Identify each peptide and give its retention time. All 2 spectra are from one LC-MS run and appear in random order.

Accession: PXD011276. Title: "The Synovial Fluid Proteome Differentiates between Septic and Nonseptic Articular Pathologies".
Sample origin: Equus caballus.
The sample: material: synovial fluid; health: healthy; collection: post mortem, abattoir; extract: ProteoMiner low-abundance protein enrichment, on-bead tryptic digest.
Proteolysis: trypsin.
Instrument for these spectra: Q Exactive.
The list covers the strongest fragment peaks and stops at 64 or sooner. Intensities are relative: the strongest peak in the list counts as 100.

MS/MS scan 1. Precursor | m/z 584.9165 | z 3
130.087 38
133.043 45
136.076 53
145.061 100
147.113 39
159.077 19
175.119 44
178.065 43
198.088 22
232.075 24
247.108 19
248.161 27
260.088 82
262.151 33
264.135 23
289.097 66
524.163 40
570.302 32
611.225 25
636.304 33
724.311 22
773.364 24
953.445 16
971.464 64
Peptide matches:
#1 SGDAC[Carbamidomethyl]QYPTHC[Carbamidomethyl]DLTK [99%]
Matched peaks: 147.113 is y1, 248.161 is y2, 636.304 is y5, 773.364 is y6, 971.464 is y8, 145.061 is b2, 260.088 is b3, 130.087 is y1-NH3, 953.445 is y8-H2O, 232.075 is int AC[Carbamidomethyl], 289.097 is int C[Carbamidomethyl]Q, 611.225 is int PTHC[Carbamidomethyl]D, 724.311 is int PTHC[Carbamidomethyl]DL, 133.043 is immonium C(cam), 136.076 is immonium Y
Eluted at 23.0 min

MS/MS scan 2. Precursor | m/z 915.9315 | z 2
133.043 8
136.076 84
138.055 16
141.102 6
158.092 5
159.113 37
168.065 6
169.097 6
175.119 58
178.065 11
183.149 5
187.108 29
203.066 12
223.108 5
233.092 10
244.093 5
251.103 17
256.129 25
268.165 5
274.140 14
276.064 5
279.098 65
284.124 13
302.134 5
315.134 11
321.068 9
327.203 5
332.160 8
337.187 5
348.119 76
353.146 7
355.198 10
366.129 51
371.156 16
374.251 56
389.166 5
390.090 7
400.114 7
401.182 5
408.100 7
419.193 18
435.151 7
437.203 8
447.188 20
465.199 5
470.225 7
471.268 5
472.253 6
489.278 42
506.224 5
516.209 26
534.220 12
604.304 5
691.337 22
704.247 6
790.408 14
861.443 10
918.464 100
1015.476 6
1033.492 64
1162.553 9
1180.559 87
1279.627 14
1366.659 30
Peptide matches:
#1 YDSVSVFN[Deamidated]GAVSDDAKR [99%]
Matched peaks: 175.119 is y1, 374.251 is y3, 489.278 is y4, 604.304 is y5, 691.337 is y6, 790.408 is y7, 861.443 is y8, 918.464 is y9, 1033.492 is y10, 1180.559 is y11, 1279.627 is y12, 1366.659 is y13, 279.098 is b2, 366.129 is b3, 465.199 is b4, 158.092 is y1-NH3, 471.268 is y4-H2O, 472.253 is y4-NH3, 1015.476 is y10-H2O, 1162.553 is y11-H2O, 348.119 is b3-H2O, 447.188 is b4-H2O, 534.220 is b5-H2O, 251.103 is a2, 437.203 is a4, 159.113 is int SV-CO, 169.097 is int SV-H2O, 187.108 is int SV, 203.066 is int DS, 244.093 is int N[Deamidated]GA, 256.129 is int SVS-H2O, 274.140 is int SVS, 284.124 is int DSV-H2O, 302.134 is int DSV, 389.166 is int DSVS, 419.193 is int VFN[Deamidated]G, 136.076 is immonium Y
Eluted at 36.2 min